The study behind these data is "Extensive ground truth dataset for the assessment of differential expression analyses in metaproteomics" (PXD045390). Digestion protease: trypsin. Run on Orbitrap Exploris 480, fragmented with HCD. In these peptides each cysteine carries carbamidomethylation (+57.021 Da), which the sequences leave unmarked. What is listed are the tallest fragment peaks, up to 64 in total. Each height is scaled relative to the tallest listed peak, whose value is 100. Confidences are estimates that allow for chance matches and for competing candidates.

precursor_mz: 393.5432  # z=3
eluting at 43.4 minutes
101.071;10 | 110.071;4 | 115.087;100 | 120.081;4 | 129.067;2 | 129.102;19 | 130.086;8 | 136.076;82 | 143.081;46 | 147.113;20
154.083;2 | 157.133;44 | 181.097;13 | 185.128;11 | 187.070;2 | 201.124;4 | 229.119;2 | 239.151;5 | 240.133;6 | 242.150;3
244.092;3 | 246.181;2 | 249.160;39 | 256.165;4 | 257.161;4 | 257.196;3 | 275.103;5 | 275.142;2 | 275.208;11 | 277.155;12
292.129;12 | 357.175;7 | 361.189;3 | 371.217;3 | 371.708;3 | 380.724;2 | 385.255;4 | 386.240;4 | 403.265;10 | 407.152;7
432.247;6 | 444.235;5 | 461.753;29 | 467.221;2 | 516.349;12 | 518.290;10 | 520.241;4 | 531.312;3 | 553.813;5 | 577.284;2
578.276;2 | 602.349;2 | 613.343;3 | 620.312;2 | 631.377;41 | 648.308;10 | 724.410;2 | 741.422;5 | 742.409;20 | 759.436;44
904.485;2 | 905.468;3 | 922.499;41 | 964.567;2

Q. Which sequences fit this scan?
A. ADRYAAVDAVK
Match probability: 0.99

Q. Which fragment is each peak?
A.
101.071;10 none | 110.071;4 none | 115.087;100 none | 120.081;4 none | 129.067;2 none | 129.102;19 y(1)-H2O | 130.086;8 y(1)-NH3 | 136.076;82 Y immonium | 143.081;46 none | 147.113;20 y(1)
154.083;2 none | 157.133;44 none | 181.097;13 none | 185.128;11 none | 187.070;2 b(2) | 201.124;4 none | 229.119;2 none | 239.151;5 none | 240.133;6 none | 242.150;3 none
244.092;3 none | 246.181;2 y(2) | 249.160;39 none | 256.165;4 none | 257.161;4 none | 257.196;3 none | 275.103;5 none | 275.142;2 none | 275.208;11 none | 277.155;12 none
292.129;12 none | 357.175;7 none | 361.189;3 none | 371.217;3 none | 371.708;3 none | 380.724;2 none | 385.255;4 none | 386.240;4 none | 403.265;10 none | 407.152;7 none
432.247;6 y(4) | 444.235;5 none | 461.753;29 none | 467.221;2 b(9)(2+) | 516.349;12 none | 518.290;10 none | 520.241;4 none | 531.312;3 y(5) | 553.813;5 none | 577.284;2 none
578.276;2 none | 602.349;2 y(6) | 613.343;3 none | 620.312;2 a(6) | 631.377;41 none | 648.308;10 b(6) | 724.410;2 none | 741.422;5 none | 742.409;20 none | 759.436;44 none
904.485;2 none | 905.468;3 none | 922.499;41 none | 964.567;2 none
Likely also present: AAIYQDIQKK (3+, m/z 393.22): b(2) 143.081, b(3) 256.165, y(2) 275.208, y(3) 403.265, y(4) 516.349, y(5) 631.377, y(6) 759.436, y(7) 922.499